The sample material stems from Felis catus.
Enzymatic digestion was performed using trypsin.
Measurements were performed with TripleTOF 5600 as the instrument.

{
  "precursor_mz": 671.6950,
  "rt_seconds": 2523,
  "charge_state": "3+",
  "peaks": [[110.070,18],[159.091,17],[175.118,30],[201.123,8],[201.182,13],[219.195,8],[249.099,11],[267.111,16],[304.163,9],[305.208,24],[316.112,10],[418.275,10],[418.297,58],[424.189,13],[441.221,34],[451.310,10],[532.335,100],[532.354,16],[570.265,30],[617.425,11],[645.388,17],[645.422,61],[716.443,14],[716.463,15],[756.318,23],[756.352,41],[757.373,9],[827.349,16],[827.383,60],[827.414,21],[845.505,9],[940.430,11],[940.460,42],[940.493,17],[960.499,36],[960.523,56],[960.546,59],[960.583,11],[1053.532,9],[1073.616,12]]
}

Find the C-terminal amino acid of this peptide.
Arginine, symbol R.

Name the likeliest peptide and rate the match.
[+304.2054]-INLAEDILAWEHER - high

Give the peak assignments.
175.12  y1
304.16  y2
441.22  y3
570.27  y4
756.35  y5
827.38  y6
940.46  y7
1053.53  y8
418.30  b1
532.34  b2
645.42  b3
716.46  b4
845.51  b5
960.52  b6
1073.62  b7
424.19  y3-NH3
617.43  a3
249.10  int EH-H2O
267.11  int EH
316.11  int AED
110.07  immonium H
159.09  immonium W